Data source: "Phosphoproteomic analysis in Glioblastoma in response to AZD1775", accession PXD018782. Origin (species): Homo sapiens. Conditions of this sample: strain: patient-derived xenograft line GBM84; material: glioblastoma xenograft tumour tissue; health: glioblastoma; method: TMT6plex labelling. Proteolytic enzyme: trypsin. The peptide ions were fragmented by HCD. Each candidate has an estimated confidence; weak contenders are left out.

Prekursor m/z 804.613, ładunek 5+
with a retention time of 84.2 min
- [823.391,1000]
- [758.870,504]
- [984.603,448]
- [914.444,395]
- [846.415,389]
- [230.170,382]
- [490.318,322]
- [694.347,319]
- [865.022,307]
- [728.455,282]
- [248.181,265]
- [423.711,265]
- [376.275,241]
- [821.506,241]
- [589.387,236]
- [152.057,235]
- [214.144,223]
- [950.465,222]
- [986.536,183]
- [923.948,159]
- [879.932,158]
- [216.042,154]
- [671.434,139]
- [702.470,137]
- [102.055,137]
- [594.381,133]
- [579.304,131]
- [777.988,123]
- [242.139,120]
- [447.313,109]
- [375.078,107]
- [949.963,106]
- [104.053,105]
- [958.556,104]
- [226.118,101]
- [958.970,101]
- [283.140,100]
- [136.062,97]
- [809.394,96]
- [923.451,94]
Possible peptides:
- (+229.16)-SREEDPTLTEEEISAMY(+79.97)SSVNK(+229.16)PGQLVNK(+229.16) (confidence 0.95)
Chemical formula: C161[13C]12H284N40[15N]3O61PS; Monoisotopic mass: 4018.0215 Da; Bonds covered: 19 of 28; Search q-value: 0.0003; From protein: Phosphoprotein associated with glycosphingolipid-enriched microdomains 1 (PAG1, Q9NWQ8)
Fragment annotation:
- [823.391,1000] b12^2
- [758.870,504] b11^2
- [984.603,448] y7
- [914.444,395] b14-H2O^2
- [846.415,389] b5
- [230.170,382] intact tag
- [490.318,322] y2
- [694.347,319] b10^2
- [865.022,307] y12^2
- [728.455,282] y9^2
- [248.181,265] n/a
- [423.711,265] b5^2
- [376.275,241] y1
- [821.506,241] y11^2
- [589.387,236] y3
- [152.057,235] n/a
- [214.144,223] n/a
- [950.465,222] b15-H2O^2+i
- [986.536,183] y13^2
- [923.948,159] b14^2+i
- [879.932,158] b13^2
- [216.042,154] imm. Y(ph)
- [671.434,139] y8^2
- [702.470,137] y4
- [102.055,137] imm. E
- [594.381,133] n/a
- [579.304,131] b8^2
- [777.988,123] y10^2
- [242.139,120] n/a
- [447.313,109] n/a
- [375.078,107] internal MY(+79.97)
- [949.963,106] b15-H2O^2
- [104.053,105] imm. M
- [958.556,104] n/a
- [226.118,101] n/a
- [958.970,101] b15^2
- [283.140,100] internal PGQ
- [136.062,97] n/a
- [809.394,96] n/a
- [923.451,94] b14^2